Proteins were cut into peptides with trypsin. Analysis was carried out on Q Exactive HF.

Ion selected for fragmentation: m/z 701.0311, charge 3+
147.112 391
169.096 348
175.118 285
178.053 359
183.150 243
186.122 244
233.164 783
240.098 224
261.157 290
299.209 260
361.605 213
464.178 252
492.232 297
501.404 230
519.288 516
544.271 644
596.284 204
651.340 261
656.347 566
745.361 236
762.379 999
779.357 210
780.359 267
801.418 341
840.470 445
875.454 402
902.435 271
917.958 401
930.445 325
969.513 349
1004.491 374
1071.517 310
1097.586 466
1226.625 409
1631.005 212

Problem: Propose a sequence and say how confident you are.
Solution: KAVYDGQIEQEAIHSWVK
Certainty: 99%

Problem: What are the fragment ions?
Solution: 147.112 -> y1; 519.288 -> y4; 656.347 -> y5; 840.470 -> y7; 969.513 -> y8; 1097.586 -> y9; 1226.625 -> y10; 299.209 -> b3; 762.379 -> b7; 875.454 -> b8; 1004.491 -> b9; 745.361 -> b7-NH3; 464.178 -> int YDGQ

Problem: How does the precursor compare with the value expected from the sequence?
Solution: Calculation gives m/z 701.0286, hence an error of +3.6 ppm.

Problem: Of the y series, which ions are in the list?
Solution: y1, y4, y5, y7, y8, y9 and y10.